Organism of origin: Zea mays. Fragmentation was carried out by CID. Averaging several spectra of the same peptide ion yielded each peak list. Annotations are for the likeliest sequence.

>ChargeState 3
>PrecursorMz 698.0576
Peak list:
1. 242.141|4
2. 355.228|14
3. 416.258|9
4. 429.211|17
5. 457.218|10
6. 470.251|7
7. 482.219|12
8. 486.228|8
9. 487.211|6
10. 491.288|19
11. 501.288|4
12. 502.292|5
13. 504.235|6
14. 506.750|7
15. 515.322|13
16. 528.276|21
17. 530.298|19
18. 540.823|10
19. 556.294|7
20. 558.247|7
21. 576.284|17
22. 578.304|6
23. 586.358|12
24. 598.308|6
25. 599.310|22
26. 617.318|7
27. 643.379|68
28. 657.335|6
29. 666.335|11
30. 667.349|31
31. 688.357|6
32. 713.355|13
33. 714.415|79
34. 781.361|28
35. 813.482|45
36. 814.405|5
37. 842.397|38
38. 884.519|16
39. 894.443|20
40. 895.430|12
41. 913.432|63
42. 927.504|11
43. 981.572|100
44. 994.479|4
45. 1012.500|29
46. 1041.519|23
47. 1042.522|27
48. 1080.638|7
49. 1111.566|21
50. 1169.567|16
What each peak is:
416.258,y4
515.322,y5
586.358,y6
643.379,y7
714.415,y8
813.482,y9
884.519,y10
981.572,y11
491.288,y11^2
1080.638,y12
540.823,y12^2
429.211,b4
528.276,b5
599.310,b6
713.355,b8
842.397,b9
913.432,b10
1012.500,b11
1111.566,b12
895.430,b10-H2O
994.479,b11-H2O
814.405,a9
Top hit: SPMLVAGGEAVVPAVAGAVAVAR
Estimated confidence: 99%
PTMs: none | Backbone bonds with an ion: 15 of 22 | Order not shown by the fragments: S1-L4, A20-R23